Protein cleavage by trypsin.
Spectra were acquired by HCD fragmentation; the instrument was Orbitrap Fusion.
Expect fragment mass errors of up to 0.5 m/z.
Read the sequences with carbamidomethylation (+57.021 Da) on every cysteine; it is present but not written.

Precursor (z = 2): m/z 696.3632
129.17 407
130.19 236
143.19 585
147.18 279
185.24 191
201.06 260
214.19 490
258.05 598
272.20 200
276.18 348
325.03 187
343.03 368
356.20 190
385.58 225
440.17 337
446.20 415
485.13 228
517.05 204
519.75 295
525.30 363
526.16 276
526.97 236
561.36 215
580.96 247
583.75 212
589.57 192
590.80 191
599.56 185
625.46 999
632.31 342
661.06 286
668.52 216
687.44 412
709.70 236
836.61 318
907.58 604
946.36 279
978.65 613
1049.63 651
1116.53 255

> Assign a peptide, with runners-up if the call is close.
AAAEAAAKFDGIEK
Chance of being right: 0.99

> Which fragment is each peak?
129.17 y1-H2O | 143.19 b2 | 147.18 y1 | 214.19 b3 | 276.18 y2 | 325.03 b4-H2O | 343.03 b4 or b8^2 | 446.20 y4 | 485.13 b6 | 525.30 y10^2 | 561.36 y5 | 580.96 y11-H2O^2 | 625.46 y12^2 | 661.06 y13^2 | 687.44 p-H2O^2 | 836.61 y7 | 907.58 y8 | 946.36 b10 | 978.65 y9 | 1049.63 y10 | 1116.53 b12